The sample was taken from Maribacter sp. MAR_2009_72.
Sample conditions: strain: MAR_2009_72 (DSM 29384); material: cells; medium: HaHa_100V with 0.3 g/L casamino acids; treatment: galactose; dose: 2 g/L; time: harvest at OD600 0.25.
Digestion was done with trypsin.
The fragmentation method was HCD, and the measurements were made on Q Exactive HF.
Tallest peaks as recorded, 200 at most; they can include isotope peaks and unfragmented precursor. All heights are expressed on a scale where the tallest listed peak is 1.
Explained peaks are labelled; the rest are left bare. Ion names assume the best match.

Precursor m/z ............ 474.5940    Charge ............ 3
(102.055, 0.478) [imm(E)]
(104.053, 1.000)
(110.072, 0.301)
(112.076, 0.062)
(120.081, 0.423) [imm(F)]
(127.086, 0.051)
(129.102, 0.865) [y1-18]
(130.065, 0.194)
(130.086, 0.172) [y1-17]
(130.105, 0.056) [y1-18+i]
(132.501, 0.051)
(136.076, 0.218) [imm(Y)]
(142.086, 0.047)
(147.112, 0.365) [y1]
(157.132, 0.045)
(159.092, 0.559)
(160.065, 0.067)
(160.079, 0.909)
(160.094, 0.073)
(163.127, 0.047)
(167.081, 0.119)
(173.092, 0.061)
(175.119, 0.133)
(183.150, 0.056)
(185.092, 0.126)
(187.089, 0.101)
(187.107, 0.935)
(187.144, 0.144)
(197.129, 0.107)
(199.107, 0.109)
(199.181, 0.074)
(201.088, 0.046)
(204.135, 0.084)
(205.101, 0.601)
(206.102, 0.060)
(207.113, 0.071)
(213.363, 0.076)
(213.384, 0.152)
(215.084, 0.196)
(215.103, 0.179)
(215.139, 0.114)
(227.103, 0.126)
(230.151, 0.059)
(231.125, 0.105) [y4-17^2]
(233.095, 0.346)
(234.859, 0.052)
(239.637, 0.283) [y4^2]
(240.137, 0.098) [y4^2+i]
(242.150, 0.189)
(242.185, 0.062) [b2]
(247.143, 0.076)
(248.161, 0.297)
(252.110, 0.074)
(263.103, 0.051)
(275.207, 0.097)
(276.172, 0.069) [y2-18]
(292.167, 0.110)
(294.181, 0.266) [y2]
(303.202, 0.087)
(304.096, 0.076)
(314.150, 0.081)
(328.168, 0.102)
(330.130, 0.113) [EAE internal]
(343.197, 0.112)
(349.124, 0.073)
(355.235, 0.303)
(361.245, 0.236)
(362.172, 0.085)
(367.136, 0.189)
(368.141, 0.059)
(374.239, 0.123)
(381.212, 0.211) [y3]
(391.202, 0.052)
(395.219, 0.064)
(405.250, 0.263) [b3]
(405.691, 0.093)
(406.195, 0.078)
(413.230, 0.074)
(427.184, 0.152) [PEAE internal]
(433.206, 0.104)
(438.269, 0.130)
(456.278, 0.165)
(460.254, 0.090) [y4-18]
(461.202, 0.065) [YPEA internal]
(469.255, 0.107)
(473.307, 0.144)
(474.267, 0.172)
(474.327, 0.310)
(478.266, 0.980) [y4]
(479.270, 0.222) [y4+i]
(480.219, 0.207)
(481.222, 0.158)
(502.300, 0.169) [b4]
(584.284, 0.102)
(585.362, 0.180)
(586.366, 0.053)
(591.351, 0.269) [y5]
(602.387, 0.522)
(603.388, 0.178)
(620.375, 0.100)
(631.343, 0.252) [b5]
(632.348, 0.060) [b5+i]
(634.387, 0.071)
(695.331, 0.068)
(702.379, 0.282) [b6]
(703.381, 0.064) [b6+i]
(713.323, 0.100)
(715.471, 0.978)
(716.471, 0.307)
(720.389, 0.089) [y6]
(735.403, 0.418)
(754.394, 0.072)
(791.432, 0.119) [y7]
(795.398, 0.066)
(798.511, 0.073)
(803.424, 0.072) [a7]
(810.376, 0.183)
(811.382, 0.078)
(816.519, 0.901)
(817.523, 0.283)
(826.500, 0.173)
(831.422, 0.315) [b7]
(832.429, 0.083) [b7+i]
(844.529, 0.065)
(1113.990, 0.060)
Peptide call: KLYPEAELPSFK - confident
Chemical formula: C68H104N14O19 | Error: -0.0 ppm | Explained intensity: 30%